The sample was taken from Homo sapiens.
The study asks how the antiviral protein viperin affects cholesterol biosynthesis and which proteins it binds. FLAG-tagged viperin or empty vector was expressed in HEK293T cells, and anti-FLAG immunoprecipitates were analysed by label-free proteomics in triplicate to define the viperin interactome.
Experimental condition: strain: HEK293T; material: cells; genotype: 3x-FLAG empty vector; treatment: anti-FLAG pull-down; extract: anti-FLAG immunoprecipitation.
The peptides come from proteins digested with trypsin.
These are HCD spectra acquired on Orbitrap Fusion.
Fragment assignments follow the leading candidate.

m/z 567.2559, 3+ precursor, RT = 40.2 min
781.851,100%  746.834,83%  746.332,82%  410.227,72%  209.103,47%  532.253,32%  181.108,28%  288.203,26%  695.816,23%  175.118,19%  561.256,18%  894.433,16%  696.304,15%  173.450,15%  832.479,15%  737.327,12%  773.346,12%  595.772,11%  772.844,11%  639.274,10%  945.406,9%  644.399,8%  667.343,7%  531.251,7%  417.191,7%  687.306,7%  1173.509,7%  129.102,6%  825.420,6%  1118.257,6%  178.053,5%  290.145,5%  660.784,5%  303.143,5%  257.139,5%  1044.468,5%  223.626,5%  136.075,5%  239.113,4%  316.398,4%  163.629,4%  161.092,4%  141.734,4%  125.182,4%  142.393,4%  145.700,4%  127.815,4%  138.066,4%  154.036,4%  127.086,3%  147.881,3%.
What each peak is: 175.118: y1 +R, 290.145: y2 +D, 223.626: y3++ +R, 417.191: y6++ +EEE, 531.251: y8++ +VE, 595.772: y9++ +E, 695.816: y11++ +AE, 746.332: y12++ +T, 781.851: y13++ +A, 209.103: b2 +HA, 639.274: b6, 687.306: y5-NH3, 945.406: y7-NH3, 1044.468: y8-NH3, 1173.509: y9-NH3, 737.327: y12-H2O++, 772.844: y13-H2O++, 773.346: y13-NH3++, 181.108: a2, 561.256: precursor-H2O+++, 746.834: y12++ isotope
Best candidate: HATAEEVEEEERDR (confidence 99%)
Formula: C67H106N22O30
Monoisotopic mass: 1698.7445 Da
Backbone bonds with an ion: 9 of 13
Residues whose order the peaks leave open: A4-E5, V7-E8